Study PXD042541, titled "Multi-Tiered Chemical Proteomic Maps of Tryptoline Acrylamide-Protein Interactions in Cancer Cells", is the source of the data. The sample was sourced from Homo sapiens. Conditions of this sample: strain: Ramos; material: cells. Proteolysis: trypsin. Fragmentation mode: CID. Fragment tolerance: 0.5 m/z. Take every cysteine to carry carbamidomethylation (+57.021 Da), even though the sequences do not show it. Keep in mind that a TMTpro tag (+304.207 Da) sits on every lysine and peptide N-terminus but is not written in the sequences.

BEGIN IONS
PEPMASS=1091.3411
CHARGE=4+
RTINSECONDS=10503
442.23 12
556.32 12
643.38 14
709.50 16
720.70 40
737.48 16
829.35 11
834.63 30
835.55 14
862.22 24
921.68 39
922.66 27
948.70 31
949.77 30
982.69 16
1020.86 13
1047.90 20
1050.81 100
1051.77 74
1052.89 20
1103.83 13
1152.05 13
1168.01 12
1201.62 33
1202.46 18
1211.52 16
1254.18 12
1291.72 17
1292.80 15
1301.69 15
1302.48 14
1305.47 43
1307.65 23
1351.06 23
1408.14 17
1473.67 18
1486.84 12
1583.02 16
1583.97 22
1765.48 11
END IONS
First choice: SKEEPLFPFNLDEFVTVDEVIEEVNPSQAK
Match probability: 0.90
Alternatives: none found
Modifications: only the fixed ones
Chemical formula: C180[13C]21H312N38[15N]6O62
Calculated mass: 4361.3140 Da
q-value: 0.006
Species: Homo sapiens
Neutral mass: 4361.335 Da
Stretches of unproven order: S1-F7, P8-F14, T16-V17, D18-I21, S27-K30
Fragment assignments:
- 720.70: b7^2
- 737.48: y4
- 834.63: y5
- 835.55: y5 iso1
- 948.70: y6
- 1047.90: y7
- 1152.05: b14^2
- 1201.62: b15^2
- 1301.69: b17^2
- 1305.47: y9